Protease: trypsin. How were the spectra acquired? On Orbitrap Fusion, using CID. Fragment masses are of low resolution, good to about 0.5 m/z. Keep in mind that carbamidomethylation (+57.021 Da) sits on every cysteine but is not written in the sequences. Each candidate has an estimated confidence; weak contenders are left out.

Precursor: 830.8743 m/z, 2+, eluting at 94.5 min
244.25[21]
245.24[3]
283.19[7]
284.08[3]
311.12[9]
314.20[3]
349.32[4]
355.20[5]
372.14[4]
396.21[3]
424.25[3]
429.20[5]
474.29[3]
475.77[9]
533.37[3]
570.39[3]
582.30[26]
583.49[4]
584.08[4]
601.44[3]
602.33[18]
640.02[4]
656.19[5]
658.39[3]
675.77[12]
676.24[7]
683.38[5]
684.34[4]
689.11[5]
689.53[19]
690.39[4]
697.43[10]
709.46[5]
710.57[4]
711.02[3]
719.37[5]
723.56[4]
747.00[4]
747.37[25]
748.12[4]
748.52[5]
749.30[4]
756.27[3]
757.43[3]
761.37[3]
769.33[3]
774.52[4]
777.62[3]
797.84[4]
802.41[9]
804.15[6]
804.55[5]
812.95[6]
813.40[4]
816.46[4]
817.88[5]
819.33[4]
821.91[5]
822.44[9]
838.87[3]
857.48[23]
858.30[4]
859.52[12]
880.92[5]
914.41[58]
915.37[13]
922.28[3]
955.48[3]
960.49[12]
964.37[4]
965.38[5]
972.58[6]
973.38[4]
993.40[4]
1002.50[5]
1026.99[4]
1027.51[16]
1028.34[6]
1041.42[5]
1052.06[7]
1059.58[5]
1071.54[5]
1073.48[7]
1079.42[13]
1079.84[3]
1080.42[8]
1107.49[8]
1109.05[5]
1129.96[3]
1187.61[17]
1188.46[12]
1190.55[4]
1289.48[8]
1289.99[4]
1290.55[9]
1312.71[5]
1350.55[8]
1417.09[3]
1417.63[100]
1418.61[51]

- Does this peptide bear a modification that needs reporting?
  Nope.

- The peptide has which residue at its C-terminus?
  It is lysine (K).

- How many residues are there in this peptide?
  Peptide length = 13 residues.

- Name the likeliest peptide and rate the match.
  YFYCLGCDPLQPK (99%)

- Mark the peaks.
  y2 (244.25) | a2 (283.19) | b2 (311.12) | y3-NH3 (355.20) | b3 (474.29) | y5 (582.30) | y5 M+1 (583.49) | y11²⁺ (675.77) | y6 (697.43) | a5 (719.37) | b5 (747.37) | y7 (857.48) | y7 M+1 (858.30) | y8 (914.41) | y8 M+1 (915.37) | b7 (964.37) | y9 (1027.51) | y9 M+1 (1028.34) | b8 (1079.42) | y10 (1187.61) | y10 M+1 (1188.46) | b10 (1289.48) | y11 (1350.55) | b11 (1417.63) | b11 M+1 (1418.61)

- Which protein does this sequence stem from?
  Folate receptor-like domain-containing protein (AB1Y20_020687, A0AB34JUC2), residues 88 to 100.